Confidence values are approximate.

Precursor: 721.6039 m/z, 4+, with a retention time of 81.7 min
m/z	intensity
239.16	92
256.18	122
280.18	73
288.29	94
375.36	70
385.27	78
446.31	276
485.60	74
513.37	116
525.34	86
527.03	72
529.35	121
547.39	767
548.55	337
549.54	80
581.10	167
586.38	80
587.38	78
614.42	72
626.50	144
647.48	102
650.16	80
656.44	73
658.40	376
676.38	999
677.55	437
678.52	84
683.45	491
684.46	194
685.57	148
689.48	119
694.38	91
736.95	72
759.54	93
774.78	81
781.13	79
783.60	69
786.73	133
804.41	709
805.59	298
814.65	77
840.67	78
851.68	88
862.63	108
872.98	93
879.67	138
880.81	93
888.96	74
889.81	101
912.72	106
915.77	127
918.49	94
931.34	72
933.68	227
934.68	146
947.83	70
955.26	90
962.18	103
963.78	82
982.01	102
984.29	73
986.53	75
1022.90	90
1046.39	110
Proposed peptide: no peptide assigned
Precursor neutral mass: 2882.386 Da

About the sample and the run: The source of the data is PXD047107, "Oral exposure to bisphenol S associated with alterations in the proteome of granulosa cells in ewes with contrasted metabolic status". Derived from Ovis aries. Sample details: strain: Ile-de-France; material: granulosa cells from preovulatory follicles; fraction: gel band 3. Proteins were cut into peptides with trypsin. The spectra were recorded on LTQ Orbitrap Velos. Expect fragment mass errors of up to 0.5 m/z.